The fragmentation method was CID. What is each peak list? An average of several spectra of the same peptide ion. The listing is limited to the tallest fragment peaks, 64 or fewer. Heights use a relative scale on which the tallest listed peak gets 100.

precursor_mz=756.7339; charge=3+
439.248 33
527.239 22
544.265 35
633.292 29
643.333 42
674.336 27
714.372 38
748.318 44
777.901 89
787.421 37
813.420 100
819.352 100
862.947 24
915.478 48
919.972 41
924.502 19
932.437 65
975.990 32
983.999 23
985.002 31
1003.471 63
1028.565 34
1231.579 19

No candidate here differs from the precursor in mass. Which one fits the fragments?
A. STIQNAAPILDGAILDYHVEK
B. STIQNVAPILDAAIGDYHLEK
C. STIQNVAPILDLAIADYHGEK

Final answer: C, STIQNVAPILDLAIADYHGEK. Matched fragment ions of the b and y series: 4 for A, 10 for B and 15 for C.

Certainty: almost certain
What each peak is: 439.248 (int. PILD) | 527.239 (b5-NH3) | 544.265 (b5) | 633.292 (y5) | 643.333 (b6) | 714.372 (b7) | 748.318 (y6) | 777.901 (y14 2+) | 813.420 (y15 2+) | 819.352 (y7) | 862.947 (y16 2+) | 919.972 (y17 2+) | 924.502 (b9) | 932.437 (y8) | 983.999 (y18 2+) | 1003.471 (y9) | 1231.579 (y11)